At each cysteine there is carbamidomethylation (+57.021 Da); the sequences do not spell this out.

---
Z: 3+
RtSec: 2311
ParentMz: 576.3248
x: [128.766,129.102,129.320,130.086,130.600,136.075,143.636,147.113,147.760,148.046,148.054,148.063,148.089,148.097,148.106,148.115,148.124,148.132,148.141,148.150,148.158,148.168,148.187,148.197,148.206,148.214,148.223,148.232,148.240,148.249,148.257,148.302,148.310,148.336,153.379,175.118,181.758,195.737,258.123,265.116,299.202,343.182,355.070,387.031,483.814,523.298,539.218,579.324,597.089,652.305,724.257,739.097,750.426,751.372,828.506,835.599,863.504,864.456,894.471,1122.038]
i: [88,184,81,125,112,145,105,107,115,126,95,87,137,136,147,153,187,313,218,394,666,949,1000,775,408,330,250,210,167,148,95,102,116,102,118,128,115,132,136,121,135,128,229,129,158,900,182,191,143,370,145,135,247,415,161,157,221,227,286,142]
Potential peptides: {"SHDAQLVILNLPGPPR": "90%"}
Calculated mass: 1725.9526 Da
Explained intensity: 19%
Precursor neutral mass: 1725.953 Da
Stretches of unproven order: S1-Q5, N10-L11, P12-P15
Peak identities:
y5 523.298
b7 751.372
b6 652.305
y7 750.426
b8 864.456
y8 863.504
b5 539.218
y1 175.118

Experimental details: Protease for the digest: trypsin. The spectra were recorded on Orbitrap Fusion.